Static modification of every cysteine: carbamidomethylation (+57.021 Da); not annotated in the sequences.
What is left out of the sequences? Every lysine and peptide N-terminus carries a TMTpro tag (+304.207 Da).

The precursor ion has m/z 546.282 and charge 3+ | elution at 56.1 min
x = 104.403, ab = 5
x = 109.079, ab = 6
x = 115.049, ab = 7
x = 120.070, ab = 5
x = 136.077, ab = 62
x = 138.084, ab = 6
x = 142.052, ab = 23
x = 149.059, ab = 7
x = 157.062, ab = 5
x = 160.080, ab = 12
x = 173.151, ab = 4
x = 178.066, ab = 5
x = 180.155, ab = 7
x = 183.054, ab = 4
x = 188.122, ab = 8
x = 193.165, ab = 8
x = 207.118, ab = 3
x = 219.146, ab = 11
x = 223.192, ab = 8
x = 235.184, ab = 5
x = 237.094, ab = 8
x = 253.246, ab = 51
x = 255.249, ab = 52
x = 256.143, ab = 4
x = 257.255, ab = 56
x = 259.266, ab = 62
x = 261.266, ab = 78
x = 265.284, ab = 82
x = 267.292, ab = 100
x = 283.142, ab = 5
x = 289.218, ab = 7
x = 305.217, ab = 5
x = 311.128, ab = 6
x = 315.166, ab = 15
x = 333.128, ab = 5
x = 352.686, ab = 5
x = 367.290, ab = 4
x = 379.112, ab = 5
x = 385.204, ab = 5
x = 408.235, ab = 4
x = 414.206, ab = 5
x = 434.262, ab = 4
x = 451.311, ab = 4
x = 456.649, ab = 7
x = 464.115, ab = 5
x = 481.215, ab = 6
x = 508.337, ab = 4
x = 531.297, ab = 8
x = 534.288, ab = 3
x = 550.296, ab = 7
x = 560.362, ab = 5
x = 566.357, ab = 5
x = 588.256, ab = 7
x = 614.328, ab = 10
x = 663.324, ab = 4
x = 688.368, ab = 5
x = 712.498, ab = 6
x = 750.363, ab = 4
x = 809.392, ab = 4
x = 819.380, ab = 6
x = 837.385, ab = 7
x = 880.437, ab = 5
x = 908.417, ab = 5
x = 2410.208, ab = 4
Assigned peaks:
451.311  y1
566.357  y2
434.262  b1
750.363  b5
837.385  b6
908.417  b7
819.380  b6-H2O
809.392  a6
880.437  a7
136.077  imm Y
Match: EDGSGSAYDK 90%
Modifications: only the fixed ones
Cleavages seen: 6 of 9
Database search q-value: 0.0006
Residues the ladder does not order: D2-G5

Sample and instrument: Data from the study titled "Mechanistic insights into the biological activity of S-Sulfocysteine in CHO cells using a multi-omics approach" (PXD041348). Organism: Cricetulus griseus. Conditions of this sample: run type: fraction series; strain: CHO-K1 GS; material: cells; extract: tryptic peptides, high pH reversed-phase fraction; fraction: fraction 1. Digestion was done with trypsin. The experiment used timsTOF Pro as its mass spectrometer.